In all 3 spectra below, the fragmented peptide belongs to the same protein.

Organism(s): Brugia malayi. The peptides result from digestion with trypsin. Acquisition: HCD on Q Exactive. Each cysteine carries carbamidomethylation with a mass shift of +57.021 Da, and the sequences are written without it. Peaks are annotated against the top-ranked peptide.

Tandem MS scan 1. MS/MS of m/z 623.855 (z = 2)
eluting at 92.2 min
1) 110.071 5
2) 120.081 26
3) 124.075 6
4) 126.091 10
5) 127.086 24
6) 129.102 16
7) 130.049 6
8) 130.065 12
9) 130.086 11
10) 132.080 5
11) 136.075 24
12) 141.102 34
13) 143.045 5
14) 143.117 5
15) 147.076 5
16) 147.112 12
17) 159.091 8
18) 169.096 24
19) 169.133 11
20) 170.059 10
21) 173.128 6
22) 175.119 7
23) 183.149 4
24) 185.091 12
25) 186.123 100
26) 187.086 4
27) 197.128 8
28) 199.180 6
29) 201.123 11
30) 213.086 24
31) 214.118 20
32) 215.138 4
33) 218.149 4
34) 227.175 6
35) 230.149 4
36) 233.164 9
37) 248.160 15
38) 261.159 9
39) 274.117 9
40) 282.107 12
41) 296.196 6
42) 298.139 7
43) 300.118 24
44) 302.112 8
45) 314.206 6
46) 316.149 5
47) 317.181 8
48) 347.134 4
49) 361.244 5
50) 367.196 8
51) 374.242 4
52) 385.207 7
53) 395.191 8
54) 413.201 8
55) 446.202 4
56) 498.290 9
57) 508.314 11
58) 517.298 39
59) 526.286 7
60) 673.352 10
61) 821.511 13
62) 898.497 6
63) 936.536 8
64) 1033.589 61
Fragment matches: 147.112 is y1 +K, 248.160 is y2 +T, 361.244 is y3 +L, 508.314 is y4 +F, 821.511 is y7 +SLL, 936.536 is y8 +D, 1033.589 is y9 +P, 517.298 is y9^2+, 214.118 is b2 +NV, 129.102 is y1-H2O, 130.086 is y1-NH3, 230.149 is y2-H2O, 186.123 is a2, 169.133 is VP-CO internal, 173.128 is SL-CO internal, 185.091 is PD-CO internal, 197.128 is VP internal, 199.180 is LL-CO internal, 201.123 is SL internal, 213.086 is PD internal, 215.138 is LT internal, 227.175 is LL internal, 233.164 is LF-CO internal, 261.159 is LF internal, 282.107 is PDS-H2O internal, 296.196 is SLL-H2O internal, 298.139 is DSL-H2O internal, 300.118 is PDS internal, 314.206 is SLL internal, 316.149 is DSL internal, 374.242 is LLF internal, 413.201 is PDSL internal, 526.286 is PDSLL internal, 673.352 is PDSLLF internal, 120.081 is immonium F
Possible identities:
1. NVPDSLLFLTK - secure, 99%

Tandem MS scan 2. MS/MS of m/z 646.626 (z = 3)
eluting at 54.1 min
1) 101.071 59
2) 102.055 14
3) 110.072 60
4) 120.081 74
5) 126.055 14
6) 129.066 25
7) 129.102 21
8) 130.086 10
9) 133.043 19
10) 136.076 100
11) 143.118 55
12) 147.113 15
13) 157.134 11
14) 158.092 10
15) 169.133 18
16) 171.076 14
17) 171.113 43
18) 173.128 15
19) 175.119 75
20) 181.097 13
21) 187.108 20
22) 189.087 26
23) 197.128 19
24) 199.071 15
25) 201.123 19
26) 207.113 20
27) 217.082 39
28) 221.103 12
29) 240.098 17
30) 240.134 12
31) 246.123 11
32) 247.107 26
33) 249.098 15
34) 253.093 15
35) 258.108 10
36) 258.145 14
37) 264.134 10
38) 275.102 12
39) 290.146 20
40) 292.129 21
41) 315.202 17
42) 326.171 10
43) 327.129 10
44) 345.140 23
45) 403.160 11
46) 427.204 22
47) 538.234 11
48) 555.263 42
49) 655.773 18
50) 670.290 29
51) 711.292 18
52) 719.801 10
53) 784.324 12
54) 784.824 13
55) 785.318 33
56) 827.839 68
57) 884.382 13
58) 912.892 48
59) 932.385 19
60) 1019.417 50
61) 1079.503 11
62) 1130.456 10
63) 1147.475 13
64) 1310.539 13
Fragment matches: 175.119 is y1 +R, 290.146 is y2 +D, 427.204 is y3 +H, 555.263 is y4 +Q, 670.290 is y5 +D, 785.318 is y6 +D, 932.385 is y7 +F, 1019.417 is y8 +S, 1147.475 is y9 +Q, 1310.539 is y10 +Y, 655.773 is y10^2+, 719.801 is y11^2+ +Q, 784.324 is y12^2+ +E, 827.839 is y13^2+ +S, 884.382 is y14^2+ +I, 912.892 is y15^2+ +G, 171.113 is b2 +IG, 158.092 is y1-NH3, 538.234 is y4-NH3, 1130.456 is y9-NH3, 711.292 is y11-NH3^2+, 143.118 is a2, 173.128 is IS-CO internal, 189.087 is SE-CO internal, 199.071 is SE-H2O internal, 201.123 is IS internal, 217.082 is SE internal, 240.098 is EQ-H2O internal, 240.134 is GIS-H2O internal, 253.093 is HD internal, 258.108 is EQ internal, 258.145 is GIS internal, 264.134 is QY-CO internal, 292.129 is QY internal, 327.129 is SEQ-H2O internal, 345.140 is SEQ internal, 101.071 is immonium Q, 102.055 is immonium E, 110.072 is immonium H, 120.081 is immonium F, 136.076 is immonium Y, 784.824 is y12^2+ isotope
Possible identities:
1. IGISEQYQSFDDQHDR - secure, 99%

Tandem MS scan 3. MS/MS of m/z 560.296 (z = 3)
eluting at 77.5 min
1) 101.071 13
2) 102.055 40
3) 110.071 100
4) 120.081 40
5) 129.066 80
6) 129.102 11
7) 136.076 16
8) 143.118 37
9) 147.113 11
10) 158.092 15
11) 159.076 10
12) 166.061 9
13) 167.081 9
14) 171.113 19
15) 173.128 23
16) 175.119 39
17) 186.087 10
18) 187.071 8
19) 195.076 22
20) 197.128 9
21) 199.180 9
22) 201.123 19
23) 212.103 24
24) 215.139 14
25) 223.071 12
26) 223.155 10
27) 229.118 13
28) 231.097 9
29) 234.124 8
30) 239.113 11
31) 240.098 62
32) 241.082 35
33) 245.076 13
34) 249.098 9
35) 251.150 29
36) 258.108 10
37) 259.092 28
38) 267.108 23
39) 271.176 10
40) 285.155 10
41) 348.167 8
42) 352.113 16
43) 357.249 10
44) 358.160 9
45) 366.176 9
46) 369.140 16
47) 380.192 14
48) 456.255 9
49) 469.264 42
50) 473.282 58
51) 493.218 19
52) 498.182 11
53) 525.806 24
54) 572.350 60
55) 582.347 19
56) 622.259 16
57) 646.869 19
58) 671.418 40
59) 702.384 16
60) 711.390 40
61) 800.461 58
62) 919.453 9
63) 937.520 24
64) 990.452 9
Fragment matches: 175.119 is y1 +R, 473.282 is y4 +GQL, 572.350 is y5 +V, 671.418 is y6 +V, 800.461 is y7 +E, 937.520 is y8 +H, 469.264 is y8^2+, 525.806 is y9^2+ +L, 582.347 is y10^2+ +I, 646.869 is y11^2+ +E, 711.390 is y12^2+ +E, 258.108 is b2 +EQ, 158.092 is y1-NH3, 271.176 is y2-NH3, 456.255 is y4-NH3, 702.384 is y12-H2O^2+, 240.098 is b2-H2O, 241.082 is b2-NH3, 369.140 is b3-H2O, 498.182 is b4-H2O, 990.452 is b8-H2O, 102.055 is a1, 186.087 is GQ internal, 201.123 is EV-CO internal, 223.155 is LH-CO internal, 229.118 is EV internal, 231.097 is EE-CO internal, 239.113 is HE-CO internal, 249.098 is HE-H2O internal, 251.150 is LH internal, 259.092 is EE internal, 267.108 is HE internal, 285.155 is VGQ internal, 348.167 is HEV-H2O internal, 366.176 is HEV internal, 380.192 is LHE internal, 101.071 is immonium Q, 110.071 is immonium H
Possible identities:
1. EQEEILHEVVGQLR - secure, 99%

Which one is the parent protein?
BMA-LAM-3 (bma-lam-3, A0A0I9N666).